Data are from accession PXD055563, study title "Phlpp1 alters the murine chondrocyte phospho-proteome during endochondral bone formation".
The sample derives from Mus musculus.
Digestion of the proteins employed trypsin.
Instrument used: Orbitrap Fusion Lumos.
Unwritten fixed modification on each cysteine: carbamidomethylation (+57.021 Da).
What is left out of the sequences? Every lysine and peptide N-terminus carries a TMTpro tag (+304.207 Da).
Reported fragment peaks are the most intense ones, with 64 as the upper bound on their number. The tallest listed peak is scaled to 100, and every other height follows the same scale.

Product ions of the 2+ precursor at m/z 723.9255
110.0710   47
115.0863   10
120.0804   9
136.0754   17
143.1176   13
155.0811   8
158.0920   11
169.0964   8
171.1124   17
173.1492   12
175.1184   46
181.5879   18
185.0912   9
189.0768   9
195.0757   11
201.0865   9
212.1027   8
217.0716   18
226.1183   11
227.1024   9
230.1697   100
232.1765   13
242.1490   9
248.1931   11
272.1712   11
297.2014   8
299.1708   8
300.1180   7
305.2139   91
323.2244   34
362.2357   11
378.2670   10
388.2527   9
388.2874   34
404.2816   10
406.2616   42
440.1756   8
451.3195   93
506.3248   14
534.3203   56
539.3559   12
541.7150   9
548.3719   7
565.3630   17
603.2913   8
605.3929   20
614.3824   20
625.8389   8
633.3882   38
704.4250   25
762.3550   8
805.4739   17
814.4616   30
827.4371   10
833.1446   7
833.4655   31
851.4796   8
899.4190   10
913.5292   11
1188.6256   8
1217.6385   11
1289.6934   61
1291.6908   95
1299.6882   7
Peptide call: TQVAEYK
How sure: 99%
PTMs: only the fixed ones
Elemental formula: C53[13C]14H109N11[15N]4O19
Theoretical neutral mass: 1445.8375 Da
Precursor mass error: -0.7 ppm
Backbone bonds with an ion: 6 of 6
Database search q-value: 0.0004
Precursor neutral mass: 1445.836 Da
Residues the ladder does not order: none
Ions assigned: 136.0754 -> imm(Y), 299.1708 -> int(QVA), 305.2139 -> intact tag, 378.2670 -> a1, 406.2616 -> b1, 451.3195 -> y1, 506.3248 -> a2, 534.3203 -> b2, 605.3929 -> a3, 614.3824 -> y2, 633.3882 -> b3, 704.4250 -> b4, 805.4739 -> a5, 814.4616 -> y4, 833.4655 -> b5, 913.5292 -> y5